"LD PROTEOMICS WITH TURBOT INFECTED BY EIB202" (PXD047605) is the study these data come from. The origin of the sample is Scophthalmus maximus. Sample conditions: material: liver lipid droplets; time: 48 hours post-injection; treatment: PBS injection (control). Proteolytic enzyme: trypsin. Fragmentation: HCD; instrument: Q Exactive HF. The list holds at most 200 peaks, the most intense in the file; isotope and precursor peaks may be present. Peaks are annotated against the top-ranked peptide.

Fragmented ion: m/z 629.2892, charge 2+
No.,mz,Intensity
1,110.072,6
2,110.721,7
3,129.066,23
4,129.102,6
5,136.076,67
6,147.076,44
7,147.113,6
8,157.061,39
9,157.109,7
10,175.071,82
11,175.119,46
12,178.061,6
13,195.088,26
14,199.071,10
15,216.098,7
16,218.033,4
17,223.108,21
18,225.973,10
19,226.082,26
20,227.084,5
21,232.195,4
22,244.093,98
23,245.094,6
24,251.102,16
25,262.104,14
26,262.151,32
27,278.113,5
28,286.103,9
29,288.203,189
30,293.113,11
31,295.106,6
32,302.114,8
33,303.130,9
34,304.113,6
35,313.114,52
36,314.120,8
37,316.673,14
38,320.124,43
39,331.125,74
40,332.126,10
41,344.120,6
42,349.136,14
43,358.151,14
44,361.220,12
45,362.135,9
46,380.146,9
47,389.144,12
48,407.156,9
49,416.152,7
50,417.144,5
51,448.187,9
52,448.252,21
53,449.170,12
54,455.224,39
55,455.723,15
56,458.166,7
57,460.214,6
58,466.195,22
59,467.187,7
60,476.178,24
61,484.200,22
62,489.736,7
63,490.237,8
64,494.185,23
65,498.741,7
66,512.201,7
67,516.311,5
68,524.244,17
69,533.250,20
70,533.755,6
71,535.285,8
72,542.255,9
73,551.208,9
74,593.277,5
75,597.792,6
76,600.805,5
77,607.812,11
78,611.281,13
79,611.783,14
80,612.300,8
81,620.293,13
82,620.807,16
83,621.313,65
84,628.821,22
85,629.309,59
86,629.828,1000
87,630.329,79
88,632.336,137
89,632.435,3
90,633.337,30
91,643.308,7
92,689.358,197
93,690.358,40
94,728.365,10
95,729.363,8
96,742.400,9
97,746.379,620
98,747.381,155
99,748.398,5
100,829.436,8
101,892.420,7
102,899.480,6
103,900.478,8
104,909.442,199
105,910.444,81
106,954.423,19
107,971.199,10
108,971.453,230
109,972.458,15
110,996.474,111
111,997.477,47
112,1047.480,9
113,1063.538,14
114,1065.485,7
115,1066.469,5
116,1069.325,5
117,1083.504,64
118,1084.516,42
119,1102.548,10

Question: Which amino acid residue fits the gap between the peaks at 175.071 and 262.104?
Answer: They sit 87.033 apart, and that matches serine (S) (residue mass 87.032).

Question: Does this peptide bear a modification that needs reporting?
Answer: No reportable modification.

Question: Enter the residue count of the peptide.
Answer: Residue count: 13.

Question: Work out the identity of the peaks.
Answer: 175.119 y1 +R | 262.151 y2 +S | 361.220 y3 +V | 448.252 y4 +S | 535.285 y5 +S | 632.336 y6 +P | 316.673 y6++ | 689.358 y7 +G | 746.379 y8 +G | 909.442 y9 +Y | 455.224 y9++ | 996.474 y10 +S | 498.741 y10++ | 1083.504 y11 +S | 542.255 y11++ | 175.071 b2 +SS | 262.104 b3 +S | 349.136 b4 +S | 512.201 b5 +Y | 157.109 y1-H2O | 728.365 y8-H2O | 892.420 y9-NH3 | 489.736 y10-H2O++ | 1065.485 y11-H2O | 1066.469 y11-NH3 | 533.250 y11-H2O++ | 157.061 b2-H2O | 244.093 b3-H2O | 331.125 b4-H2O | 494.185 b5-H2O | 551.208 b6-H2O | 147.076 a2 | 484.200 a5 | 223.108 internal-SY-CO | 251.102 internal-SY | 278.113 internal-YGG | 136.076 imm(Y) | 245.094 b3-H2O iso1 | 332.126 b4-H2O iso1 | 455.723 y9++ iso1 | 490.237 y10-H2O++ iso1 | 533.755 y11-H2O++ iso1 | 633.337 y6 iso1 | 690.358 y7 iso1 | 729.363 y8-H2O iso1 | 747.381 y8 iso1 | 910.444 y9 iso1 | 997.477 y10 iso1 | 1084.516 y11 iso1

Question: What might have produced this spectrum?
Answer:
#1 SSSSYGGPSSVSR [99%]